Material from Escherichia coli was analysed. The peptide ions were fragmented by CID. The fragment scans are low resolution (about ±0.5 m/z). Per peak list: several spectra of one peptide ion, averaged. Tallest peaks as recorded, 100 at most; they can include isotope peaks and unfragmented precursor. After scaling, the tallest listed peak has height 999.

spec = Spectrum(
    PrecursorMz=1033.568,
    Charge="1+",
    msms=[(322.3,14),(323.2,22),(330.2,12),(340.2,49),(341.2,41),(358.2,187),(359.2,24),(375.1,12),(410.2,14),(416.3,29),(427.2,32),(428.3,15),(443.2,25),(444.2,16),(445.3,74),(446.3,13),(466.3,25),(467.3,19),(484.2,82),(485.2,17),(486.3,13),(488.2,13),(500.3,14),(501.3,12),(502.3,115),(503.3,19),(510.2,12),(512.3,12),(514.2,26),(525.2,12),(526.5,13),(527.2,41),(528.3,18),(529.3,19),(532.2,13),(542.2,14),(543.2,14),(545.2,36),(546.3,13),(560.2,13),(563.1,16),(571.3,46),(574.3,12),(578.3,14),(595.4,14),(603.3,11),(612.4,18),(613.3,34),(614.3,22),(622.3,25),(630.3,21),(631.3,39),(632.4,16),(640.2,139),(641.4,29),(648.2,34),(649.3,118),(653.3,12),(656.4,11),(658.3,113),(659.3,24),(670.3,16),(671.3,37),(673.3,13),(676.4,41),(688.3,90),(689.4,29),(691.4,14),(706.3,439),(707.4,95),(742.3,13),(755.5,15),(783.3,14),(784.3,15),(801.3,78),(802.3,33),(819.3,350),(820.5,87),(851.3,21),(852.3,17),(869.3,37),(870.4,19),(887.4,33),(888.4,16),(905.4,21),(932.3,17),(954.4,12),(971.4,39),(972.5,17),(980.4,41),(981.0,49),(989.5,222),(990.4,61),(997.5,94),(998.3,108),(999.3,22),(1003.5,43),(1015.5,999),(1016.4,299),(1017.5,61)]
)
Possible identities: {"TIIGFGSPNK": "99%"}
Molecular formula: C47H76N12O14; Theoretical neutral mass: 1032.5604 Da; Backbone bonds with an ion: 5 of 9; Source protein: Transketolase 1 (tktA, P27302); Species: Escherichia coli; Order not shown by the fragments: T1-I2, G6-S7, P8-K10
Peak identities: 358.2 (y3); 359.2 (y3 isotope); 484.2 (y5-H2O); 485.2 (y5-H2O isotope); 502.3 (y5); 503.3 (y5 isotope); 571.3 (b6-H2O); 649.3 (y6); 658.3 (b7-H2O); 659.3 (b7-H2O isotope); 688.3 (y7-H2O); 689.4 (y7-H2O isotope); 706.3 (y7); 707.4 (y7 isotope); 819.3 (y8); 1015.5 (parent-H2O)